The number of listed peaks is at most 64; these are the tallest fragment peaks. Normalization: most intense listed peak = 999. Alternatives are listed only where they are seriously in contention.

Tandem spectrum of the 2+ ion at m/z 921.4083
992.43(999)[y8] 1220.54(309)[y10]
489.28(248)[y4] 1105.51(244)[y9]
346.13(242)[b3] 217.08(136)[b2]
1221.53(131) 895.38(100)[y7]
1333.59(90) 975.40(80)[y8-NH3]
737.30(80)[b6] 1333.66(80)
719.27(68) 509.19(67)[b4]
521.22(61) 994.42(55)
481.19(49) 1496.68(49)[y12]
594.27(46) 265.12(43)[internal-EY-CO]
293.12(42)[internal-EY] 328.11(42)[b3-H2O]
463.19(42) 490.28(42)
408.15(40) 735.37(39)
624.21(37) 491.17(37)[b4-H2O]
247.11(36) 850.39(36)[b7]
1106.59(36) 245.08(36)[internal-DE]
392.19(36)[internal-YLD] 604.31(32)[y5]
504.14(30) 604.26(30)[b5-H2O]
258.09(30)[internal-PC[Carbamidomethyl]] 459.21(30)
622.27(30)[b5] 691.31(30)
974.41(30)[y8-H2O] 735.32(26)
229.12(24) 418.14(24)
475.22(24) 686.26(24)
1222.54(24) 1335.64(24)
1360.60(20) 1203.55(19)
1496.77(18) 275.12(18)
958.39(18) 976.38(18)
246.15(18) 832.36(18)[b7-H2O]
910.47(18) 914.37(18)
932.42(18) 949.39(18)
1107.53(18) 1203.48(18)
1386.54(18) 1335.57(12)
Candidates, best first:
1. TDEYLDLPC[Carbamidomethyl]MDSLNR (99%)
Error: +2.7 ppm; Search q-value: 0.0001

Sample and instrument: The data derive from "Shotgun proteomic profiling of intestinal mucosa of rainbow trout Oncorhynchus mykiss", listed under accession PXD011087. The specimen is from Oncorhynchus mykiss. The sample: material: posterior intestinal mucosa; treatment: mock exposure (sterile tryptic soya broth); time: 3 days post exposure; extract: FASP tryptic digest. enzyme=trypsin. The spectra were recorded on TripleTOF 5600.